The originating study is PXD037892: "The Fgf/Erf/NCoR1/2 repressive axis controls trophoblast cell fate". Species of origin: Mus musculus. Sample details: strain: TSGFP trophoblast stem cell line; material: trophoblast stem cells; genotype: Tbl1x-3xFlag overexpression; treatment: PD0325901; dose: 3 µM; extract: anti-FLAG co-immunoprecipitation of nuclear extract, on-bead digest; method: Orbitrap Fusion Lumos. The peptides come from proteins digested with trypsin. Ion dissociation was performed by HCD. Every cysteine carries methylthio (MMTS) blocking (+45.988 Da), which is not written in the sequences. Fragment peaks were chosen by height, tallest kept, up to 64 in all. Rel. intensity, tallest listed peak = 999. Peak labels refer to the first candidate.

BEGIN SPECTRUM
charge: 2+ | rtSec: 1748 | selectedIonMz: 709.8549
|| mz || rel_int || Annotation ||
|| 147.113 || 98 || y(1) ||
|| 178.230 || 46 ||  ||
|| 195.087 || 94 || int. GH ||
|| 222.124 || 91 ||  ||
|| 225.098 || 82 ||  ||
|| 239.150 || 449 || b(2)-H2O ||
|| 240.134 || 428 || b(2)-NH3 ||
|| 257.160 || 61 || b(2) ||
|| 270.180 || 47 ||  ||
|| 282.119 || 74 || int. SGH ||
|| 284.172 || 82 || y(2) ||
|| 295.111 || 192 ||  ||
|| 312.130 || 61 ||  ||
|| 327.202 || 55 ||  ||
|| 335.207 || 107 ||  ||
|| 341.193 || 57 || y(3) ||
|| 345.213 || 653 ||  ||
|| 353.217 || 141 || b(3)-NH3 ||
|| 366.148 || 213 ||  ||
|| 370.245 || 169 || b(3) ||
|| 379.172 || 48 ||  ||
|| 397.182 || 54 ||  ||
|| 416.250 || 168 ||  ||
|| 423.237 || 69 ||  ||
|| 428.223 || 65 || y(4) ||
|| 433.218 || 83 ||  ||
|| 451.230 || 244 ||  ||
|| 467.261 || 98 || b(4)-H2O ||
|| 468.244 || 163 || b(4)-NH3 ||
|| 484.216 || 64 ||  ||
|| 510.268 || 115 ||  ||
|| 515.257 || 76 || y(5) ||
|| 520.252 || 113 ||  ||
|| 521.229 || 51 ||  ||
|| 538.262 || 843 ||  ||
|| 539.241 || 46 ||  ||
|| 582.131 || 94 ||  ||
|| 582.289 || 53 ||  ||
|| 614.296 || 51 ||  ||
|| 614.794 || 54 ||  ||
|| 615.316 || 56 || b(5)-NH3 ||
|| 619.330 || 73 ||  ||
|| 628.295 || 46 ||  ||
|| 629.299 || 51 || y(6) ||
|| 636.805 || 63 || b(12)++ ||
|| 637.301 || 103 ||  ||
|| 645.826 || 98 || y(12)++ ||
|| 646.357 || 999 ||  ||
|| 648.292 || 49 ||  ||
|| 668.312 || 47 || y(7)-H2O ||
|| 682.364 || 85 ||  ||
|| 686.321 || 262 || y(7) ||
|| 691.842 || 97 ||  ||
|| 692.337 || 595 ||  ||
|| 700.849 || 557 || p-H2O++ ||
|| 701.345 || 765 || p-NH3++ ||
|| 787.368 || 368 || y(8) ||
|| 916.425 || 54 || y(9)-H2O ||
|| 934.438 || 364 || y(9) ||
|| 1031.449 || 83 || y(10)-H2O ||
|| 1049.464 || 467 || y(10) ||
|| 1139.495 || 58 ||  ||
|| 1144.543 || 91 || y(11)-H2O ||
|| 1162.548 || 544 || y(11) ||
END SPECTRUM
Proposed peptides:
- QKLDFTGNSSGHK (99%)
Precursor mass error: +0.2 ppm
From protein: Proliferation marker protein Ki-67 (Mki67, E9PVX6)
Organism: Mus musculus
Residues the ladder does not order: none